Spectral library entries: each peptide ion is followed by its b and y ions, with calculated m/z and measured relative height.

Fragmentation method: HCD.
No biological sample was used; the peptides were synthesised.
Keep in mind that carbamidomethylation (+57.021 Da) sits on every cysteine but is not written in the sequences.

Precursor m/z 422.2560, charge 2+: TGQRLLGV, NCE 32
<peaks>
118.086  62 [y1]
159.076  23 [b2]
175.108  89 [y2]
222.122  9 [b4^2+]
278.664  8 [b5^2+]
287.135  3 [b3]
288.192  7 [y3]
443.236  63 [b4]
556.320  69 [b5]
669.404  83 [b6]
685.436  61 [y6]
726.426  62 [b7]
742.457  100 [y7]
</peaks>

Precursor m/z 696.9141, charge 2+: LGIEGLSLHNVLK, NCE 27
<peaks>
147.113  30 [y1]
171.113  18 [b2]
260.197  28 [y2]
284.197  35 [b3]
359.265  7 [y3]
413.239  25 [b4]
470.261  20 [b5]
473.308  26 [y4]
490.798  10 [y9^2+]
517.785  5 [b10^2+]
555.319  52 [y10^2+]
567.319  11 [b11^2+]
583.345  13 [b6]
610.367  41 [y5]
611.861  50 [y11^2+]
640.372  58 [y12^2+]
670.377  5 [b7]
723.451  24 [y6]
783.461  4 [b8]
810.483  91 [y7]
920.520  12 [b9]
923.567  22 [y8]
980.589  100 [y9]
1034.563  10 [b10]
1109.631  58 [y10]
1133.631  25 [b11]
1222.715  3 [y11]
1246.715  23 [b12]
1279.737  6 [y12]
</peaks>

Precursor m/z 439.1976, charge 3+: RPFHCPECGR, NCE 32
<peaks>
175.119  14 [y1]
232.140  4 [y2]
254.161  7 [b2]
269.648  14 [b4^2+]
309.637  24 [y5^2+]
349.663  10 [b5^2+]
389.652  7 [y6^2+]
392.171  22 [y3]
401.230  29 [b3]
458.182  2 [y7^2+]
462.711  2 [b7^2+]
521.214  18 [y4]
538.288  64 [b4]
580.242  2 [y9^2+]
618.266  100 [y5]
698.319  6 [b5]
778.297  15 [y6]
915.356  1 [y7]
</peaks>

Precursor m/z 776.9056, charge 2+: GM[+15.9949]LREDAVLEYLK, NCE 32
<peaks>
147.113  100 [y1]
205.064  8 [b2]
260.197  84 [y2]
318.148  1 [b3]
395.182  4 [b7^2+]
423.260  68 [y3]
444.716  14 [b8^2+]
474.249  4 [b4]
501.258  25 [b9^2+]
552.303  25 [y4]
565.779  25 [b10^2+]
603.292  3 [b5]
618.335  1 [y10^2+]
647.311  4 [b11^2+]
665.387  18 [y5]
674.877  5 [y11^2+]
718.319  18 [b6]
764.455  4 [y6]
789.356  19 [b7]
835.492  12 [y7]
888.424  73 [b8]
950.519  4 [y8]
1001.508  36 [b9]
1079.562  5 [y9]
1130.551  98 [b10]
1293.614  38 [b11]
1406.698  15 [b12]
</peaks>

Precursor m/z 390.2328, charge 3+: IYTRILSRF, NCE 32
<peaks>
166.086  4 [y1]
396.248  2 [y6^2+]
409.219  6 [y3]
446.772  37 [y7^2+]
522.303  8 [y4]
528.303  100 [y8^2+]
534.303  2 [b4]
635.388  12 [y5]
647.388  4 [b5]
</peaks>

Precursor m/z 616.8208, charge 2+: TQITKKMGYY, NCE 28
<peaks>
182.081  20 [y1]
230.114  100 [b2]
343.198  14 [b3]
345.145  7 [y2]
402.166  3 [y3]
444.245  5 [b4]
445.726  2 [y7^2+]
502.268  19 [y8^2+]
526.284  7 [b9^2+]
533.206  2 [y4]
566.297  10 [y9^2+]
661.301  18 [y5]
700.435  4 [b6]
789.396  16 [y6]
831.476  5 [b7]
888.497  5 [b8]
890.444  56 [y7]
1003.528  69 [y8]
</peaks>

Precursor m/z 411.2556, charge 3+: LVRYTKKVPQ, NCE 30
<peaks>
147.076  38 [y1]
185.134  3 [b3^2+]
213.160  5 [b2]
244.129  100 [y2]
300.197  2 [y5^2+]
343.198  5 [y3]
369.261  10 [b3]
381.237  4 [b6^2+]
445.285  34 [b7^2+]
471.293  8 [y4]
494.819  94 [b8^2+]
510.303  21 [y8^2+]
532.324  2 [b4]
543.345  24 [b9^2+]
559.838  54 [y9^2+]
599.388  6 [y5]
633.372  11 [b5]
761.467  17 [b6]
889.562  6 [b7]
988.630  4 [b8]
</peaks>